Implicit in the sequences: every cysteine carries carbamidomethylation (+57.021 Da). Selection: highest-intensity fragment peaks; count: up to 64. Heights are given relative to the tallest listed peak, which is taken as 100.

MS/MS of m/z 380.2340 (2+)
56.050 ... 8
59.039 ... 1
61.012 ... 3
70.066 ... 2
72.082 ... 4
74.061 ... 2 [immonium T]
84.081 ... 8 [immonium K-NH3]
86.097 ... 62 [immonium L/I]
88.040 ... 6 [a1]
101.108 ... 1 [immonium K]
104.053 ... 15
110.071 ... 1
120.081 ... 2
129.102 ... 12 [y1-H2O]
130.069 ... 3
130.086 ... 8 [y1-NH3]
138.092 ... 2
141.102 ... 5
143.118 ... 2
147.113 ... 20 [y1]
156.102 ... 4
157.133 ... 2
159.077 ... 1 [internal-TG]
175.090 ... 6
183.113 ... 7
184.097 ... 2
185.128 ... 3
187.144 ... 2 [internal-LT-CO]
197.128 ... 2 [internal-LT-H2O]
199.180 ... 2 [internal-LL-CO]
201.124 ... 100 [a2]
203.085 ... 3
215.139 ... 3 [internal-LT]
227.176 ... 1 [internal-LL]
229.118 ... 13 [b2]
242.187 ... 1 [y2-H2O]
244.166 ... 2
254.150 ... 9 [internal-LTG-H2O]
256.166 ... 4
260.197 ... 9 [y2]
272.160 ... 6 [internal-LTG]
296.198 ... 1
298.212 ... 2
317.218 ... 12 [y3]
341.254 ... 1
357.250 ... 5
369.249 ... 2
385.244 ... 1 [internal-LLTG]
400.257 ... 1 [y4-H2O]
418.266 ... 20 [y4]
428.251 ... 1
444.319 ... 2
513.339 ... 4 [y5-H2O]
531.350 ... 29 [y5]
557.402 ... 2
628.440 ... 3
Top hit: DLLTGLK (near certain)
Mods: none; Chemical formula: C34H62N8O11; Explained intensity: 76%; Bond coverage: 5 of 6

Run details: Proteolytic enzyme: trypsin. For these spectra the fragmentation method was HCD.